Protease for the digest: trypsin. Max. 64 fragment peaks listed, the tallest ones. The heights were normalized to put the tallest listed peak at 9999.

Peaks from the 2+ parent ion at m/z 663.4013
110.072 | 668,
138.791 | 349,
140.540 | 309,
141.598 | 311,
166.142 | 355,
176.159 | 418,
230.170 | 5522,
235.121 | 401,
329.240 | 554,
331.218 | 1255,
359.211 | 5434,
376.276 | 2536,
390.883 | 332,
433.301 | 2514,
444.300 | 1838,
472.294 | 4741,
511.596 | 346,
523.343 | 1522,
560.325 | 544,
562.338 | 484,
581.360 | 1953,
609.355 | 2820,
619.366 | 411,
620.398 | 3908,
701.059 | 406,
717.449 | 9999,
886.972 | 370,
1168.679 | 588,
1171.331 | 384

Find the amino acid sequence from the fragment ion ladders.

The precursor sits at m/z 663.4013 with charge 2+, so the neutral mass is 1324.788 Da.

The y series goes from the C-terminus, and its starting value is water plus a proton (19.018):
y1 376.276: +357.258 = K(+229.16)
y2 523.343: +147.067 = F
y3 620.398: +97.055 = P
y4 717.449: +97.051 = P
MH+ exceeds the last y ion by 608.35, corresponding to a gap, left open

For the b series, read from the N-terminus and start from a proton (1.007):
b1 359.211: +358.204 = E with the terminal +229.16
b2 472.294: +113.083 = L/I
b3 609.355: +137.061 = H

Matched to (+229.16)-EIHPPFK(+229.16), 1324.791 Da calc. Telling L from I takes more than these masses.

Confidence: near certain
Labelled peaks:
ion	m/z
H immonium	110.07
cleaved tag	230.17
int. HP	235.12
a1	331.22
b1	359.21
y1	376.28
a2	444.30
b2	472.29
y2	523.34
a3	581.36
b3	609.36
y3	620.40
y4	717.45